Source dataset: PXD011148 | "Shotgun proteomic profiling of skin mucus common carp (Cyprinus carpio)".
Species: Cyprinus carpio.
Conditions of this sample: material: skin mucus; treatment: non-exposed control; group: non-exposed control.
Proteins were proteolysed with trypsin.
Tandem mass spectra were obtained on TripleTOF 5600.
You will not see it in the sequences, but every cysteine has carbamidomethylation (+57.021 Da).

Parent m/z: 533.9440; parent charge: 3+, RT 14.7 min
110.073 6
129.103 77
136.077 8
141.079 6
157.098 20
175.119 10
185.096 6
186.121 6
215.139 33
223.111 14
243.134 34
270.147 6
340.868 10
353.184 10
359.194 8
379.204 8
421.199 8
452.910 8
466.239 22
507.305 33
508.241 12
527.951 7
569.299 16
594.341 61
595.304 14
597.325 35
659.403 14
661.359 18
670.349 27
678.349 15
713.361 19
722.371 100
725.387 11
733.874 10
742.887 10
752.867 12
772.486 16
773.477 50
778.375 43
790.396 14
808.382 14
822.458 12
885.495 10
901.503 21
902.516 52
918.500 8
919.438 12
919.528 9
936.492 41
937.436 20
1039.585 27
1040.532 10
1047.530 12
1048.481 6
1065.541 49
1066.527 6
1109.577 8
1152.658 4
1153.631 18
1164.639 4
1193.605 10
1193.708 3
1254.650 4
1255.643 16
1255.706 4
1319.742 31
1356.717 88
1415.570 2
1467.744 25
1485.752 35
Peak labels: 722.371: y13++ | 1356.717: y12 | 129.103: a2 | 594.341: y5 | 1065.541: y10 | 778.375: b8 | 936.492: y9 | 597.325: y11++ | 507.305: y4 | 670.349: y12-NH3++ | 157.098: b2 | 713.361: y13-H2O++ | 1047.530: y10-H2O | 508.241: int. SYKE | 822.458: y7 | 1193.605: y11 | 353.184: y6-H2O++ | 136.077: imm(Y) | 918.500: y9-H2O | 527.951: parent-H2O+++
Plausible peptides:
1. GVSYKEGGVESGFRK, probability 0.99
Mods: none; Precursor error: +3.1 ppm; Explained intensity: 48%; Bond coverage: 8 of 14; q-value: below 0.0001